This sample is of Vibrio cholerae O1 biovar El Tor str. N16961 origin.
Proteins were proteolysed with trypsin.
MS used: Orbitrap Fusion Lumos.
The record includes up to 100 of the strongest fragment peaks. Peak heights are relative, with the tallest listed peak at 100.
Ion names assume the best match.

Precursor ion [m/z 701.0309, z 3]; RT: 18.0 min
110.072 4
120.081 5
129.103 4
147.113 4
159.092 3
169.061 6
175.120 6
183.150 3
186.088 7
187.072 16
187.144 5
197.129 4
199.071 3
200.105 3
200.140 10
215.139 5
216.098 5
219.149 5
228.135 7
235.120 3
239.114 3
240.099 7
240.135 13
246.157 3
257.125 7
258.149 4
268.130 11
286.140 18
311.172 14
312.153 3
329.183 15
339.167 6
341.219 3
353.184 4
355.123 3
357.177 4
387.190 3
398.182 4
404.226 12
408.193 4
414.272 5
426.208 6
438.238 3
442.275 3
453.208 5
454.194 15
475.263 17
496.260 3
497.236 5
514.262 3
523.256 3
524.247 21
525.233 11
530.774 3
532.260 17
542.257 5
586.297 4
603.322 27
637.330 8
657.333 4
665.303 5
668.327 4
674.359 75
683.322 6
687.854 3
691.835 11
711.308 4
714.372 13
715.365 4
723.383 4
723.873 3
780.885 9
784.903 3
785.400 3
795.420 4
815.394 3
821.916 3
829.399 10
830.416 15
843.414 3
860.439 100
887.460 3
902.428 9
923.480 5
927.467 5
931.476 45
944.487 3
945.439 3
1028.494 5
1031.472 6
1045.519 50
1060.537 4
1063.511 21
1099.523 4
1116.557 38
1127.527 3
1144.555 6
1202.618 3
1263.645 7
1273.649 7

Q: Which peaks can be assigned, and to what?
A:
ion	m/z
y1 +K	147.113
y3 +PP	341.219
y6 +GC[Carbamidomethyl]R	714.372
y7 +N[Deamidated]	829.399
y9 +PH	1063.511
y9(2+)	532.260
y11 +PI	1273.649
y11(2+)	637.330
y12(2+) +T	687.854
y14(2+) +DA	780.885
y15(2+) +V	830.416
b2 +IT	215.139
b3 +N	329.183
y1-H2O	129.103
b2-H2O	197.129
b3-H2O	311.172
b3-NH3	312.153
a2	187.144
immonium H	110.072

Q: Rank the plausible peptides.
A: ITNIVDATPIPHN[Deamidated]GC[Carbamidomethyl]RPPK
Match probability: 0.99

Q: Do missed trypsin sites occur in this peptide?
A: There are none.